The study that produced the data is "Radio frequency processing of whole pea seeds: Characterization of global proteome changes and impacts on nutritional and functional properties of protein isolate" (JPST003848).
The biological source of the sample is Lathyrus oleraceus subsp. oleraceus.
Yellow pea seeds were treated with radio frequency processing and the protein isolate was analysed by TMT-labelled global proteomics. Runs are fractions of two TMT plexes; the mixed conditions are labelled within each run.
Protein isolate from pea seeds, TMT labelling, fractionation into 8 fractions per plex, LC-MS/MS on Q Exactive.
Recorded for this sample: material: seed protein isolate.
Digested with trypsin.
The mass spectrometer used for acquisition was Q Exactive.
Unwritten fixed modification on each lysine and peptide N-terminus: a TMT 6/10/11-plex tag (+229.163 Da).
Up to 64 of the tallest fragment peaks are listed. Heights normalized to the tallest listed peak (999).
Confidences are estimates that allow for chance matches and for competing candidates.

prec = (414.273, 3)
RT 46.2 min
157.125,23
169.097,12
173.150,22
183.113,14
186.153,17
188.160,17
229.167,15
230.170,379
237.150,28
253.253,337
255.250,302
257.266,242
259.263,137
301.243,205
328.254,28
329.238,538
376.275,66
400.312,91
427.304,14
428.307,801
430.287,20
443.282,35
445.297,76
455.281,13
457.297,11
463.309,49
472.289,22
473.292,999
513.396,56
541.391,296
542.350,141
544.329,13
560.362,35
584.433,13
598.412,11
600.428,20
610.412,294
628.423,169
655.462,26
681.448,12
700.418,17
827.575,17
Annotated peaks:
internal-AP	169.097
internal-IS[-18.0106]	183.113
cleaved tag	230.170
a1	301.243
b1	329.238
y1	376.275
a2	400.312
b2	428.307
y2-H2O	445.297
y2	463.309
a3	513.396
b3	541.391
y3-H2O	542.350
y3	560.362
b4	610.412
b5	681.448
y5	700.418
Matches:
1) VVIS[-18.0106]APSK: very low
2) VVISAPS[-18.0106]K: very low
The site of the modification is ambiguous.
Neutral mass: 1239.797 Da